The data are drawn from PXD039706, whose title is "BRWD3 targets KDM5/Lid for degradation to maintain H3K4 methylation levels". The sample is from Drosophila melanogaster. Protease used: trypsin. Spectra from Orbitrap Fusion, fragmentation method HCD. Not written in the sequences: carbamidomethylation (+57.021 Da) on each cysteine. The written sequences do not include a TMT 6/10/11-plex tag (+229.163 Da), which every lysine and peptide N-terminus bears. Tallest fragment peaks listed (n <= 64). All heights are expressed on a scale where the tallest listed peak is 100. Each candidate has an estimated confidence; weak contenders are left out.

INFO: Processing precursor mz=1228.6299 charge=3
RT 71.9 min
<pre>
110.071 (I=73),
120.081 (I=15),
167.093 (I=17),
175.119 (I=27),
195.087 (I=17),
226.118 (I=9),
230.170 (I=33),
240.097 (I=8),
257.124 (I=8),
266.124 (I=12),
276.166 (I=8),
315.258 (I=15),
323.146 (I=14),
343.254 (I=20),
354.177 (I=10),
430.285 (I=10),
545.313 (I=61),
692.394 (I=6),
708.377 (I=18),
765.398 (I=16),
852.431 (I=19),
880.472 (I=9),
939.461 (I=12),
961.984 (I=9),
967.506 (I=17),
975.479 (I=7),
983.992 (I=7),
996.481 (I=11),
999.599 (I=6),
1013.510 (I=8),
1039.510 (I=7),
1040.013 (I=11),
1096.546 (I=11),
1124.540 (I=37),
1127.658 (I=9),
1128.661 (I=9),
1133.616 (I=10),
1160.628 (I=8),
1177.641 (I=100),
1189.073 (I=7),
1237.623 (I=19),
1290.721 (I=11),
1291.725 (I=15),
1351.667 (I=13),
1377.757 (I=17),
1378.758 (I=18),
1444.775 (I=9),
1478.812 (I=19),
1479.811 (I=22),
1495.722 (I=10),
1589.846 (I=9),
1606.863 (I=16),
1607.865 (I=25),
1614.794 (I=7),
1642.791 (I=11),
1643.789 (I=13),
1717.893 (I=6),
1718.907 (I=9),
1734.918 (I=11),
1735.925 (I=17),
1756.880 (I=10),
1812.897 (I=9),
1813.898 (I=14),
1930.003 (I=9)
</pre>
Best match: LSDYGSSGQLNSGFLGHQQTSLPLSSTTTTITR, secure, 99%
Modifications: only the fixed ones | Chemical formula: C155[13C]4H256N43[15N]O56 | Monoisotopic mass: 3682.8641 Da | Precursor error: +1.0 ppm | Bonds covered: 25 of 32 | Protein: Tiggrin (Tig, Q9VMD9) | Protein positions: 196-228 | Taxon: Drosophila melanogaster | Neutral mass: 3682.868 Da | Order not shown by the fragments: S12-G13, L15-G16, P23-L24, S26-T27, T28-I31
Peak labels:
- immonium H, 110.07
- immonium F, 120.08
- int GH-CO, 167.09
- y1, 175.12
- int GH, 195.09
- intact tag, 230.17
- int QQ, 257.12
- int HQ, 266.12
- y2, 276.17
- a1, 315.26
- int GHQ, 323.15
- b1, 343.25
- b2, 430.29
- b3, 545.31
- y6, 692.39
- b4, 708.38
- b5, 765.40
- b6, 852.43
- y8, 880.47
- b7, 939.46
- y9, 967.51
- b17++, 975.48
- b8, 996.48
- b18++, 1039.51
- b18++ isotope, 1040.01
- a9, 1096.55
- b9, 1124.54
- y11, 1177.64
- b21-NH3++, 1189.07
- b10, 1237.62
- y12, 1290.72
- y12 isotope, 1291.73
- b11, 1351.67
- y13, 1377.76
- y13 isotope, 1378.76
- y14, 1478.81
- y14 isotope, 1479.81
- b13, 1495.72
- y15-NH3, 1589.85
- y15, 1606.86
- y15 isotope, 1607.87
- a14, 1614.79
- b14, 1642.79
- b14 isotope, 1643.79
- y16-NH3, 1717.89
- y16-NH3 isotope, 1718.91
- y16, 1734.92
- y16 isotope, 1735.93
- b16, 1812.90
- b16 isotope, 1813.90